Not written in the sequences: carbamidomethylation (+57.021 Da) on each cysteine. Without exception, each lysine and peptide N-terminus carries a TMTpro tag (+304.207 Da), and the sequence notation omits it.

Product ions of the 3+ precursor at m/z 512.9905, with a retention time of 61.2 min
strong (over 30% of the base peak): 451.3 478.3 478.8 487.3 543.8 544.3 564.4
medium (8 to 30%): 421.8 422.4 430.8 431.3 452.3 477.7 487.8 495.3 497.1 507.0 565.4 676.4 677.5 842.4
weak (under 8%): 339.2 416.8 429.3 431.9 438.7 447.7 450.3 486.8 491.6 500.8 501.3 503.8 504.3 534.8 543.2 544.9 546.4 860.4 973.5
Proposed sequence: ISGNPSLIK
Conf.: 99%
Close rivals: -
Chemical formula: C57[13C]14H123N13[15N]4O19; Monoisotopic mass: 1535.9532 Da; Intensity explained: 69%; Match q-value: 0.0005; Protein match: Forkhead box protein P1 (FOXP1, Q9H334); Protein positions: 549-557; Organism: Homo sapiens
Fragment matches:
b6-H2O^2	421.8
b6^2	430.8
y1	451.3
y1 M+1	452.3
b7-H2O^2	478.3
b7^2	487.3
p-H2O^3	507.0
b8-H2O^2	534.8
b8^2	543.8
y2-H2O	546.4
y2	564.4
y2 M+1	565.4
b4	676.4
y3	677.5
b6-H2O	842.4
b6	860.4
b7	973.5

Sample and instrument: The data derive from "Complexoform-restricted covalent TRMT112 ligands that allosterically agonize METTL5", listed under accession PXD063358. The material is from Homo sapiens. Recorded for this sample: strain: Ramos; material: cells; extract: streptavidin enrichment of probe-labelled proteins (protein-directed ABPP); method: TMT multiplex, MS3, Orbitrap; multiplexed conditions: DMSO or competitors FWG-1A, FWG-1B, FWG-2A, FWG-2B (50 µM, 3 h) followed by alkyne probes FWG-3A, FWG-3B, FWG-4A, FWG-4B (10 µM, 1 h); fraction: 09. The enzyme used for digestion was trypsin. Fragmented using CID. Fragment m/z values are accurate only to about 0.5.